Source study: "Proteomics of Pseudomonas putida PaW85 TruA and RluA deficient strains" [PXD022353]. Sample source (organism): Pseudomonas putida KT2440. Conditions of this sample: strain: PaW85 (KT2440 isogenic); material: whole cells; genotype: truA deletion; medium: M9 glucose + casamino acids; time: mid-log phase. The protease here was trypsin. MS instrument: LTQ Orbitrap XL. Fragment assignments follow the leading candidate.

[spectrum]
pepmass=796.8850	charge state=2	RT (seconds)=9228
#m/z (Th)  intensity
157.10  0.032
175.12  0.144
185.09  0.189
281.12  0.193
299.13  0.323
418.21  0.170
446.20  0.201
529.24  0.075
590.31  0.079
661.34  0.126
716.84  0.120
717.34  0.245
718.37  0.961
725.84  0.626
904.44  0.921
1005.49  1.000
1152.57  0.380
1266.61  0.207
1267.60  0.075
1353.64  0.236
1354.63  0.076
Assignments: 1005.49: y9; 718.37: y7; 904.44: y8; 725.84: y13(2+); 1152.57: y10; 299.13: internal-PSN; 717.34: y13-17(2+); 1353.64: y12; 1266.61: y11; 446.20: internal-PSNF; 281.12: internal-PSN-18; 185.09: internal-PS; 175.12: y1; 661.34: y6; 716.84: y13-18(2+); 590.31: y5; 157.10: internal-PS-28
Proposed peptides:
* AAPSNFTWGANMAVR: 0.99
Theoretical neutral mass: 1591.7565 Da
Share of listed intensity explained: 94%
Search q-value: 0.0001
Source protein: Uncharacterized protein (PP_5467, A0A140FW16)
Residues: 188-202
Residues the ladder does not order: N11-V14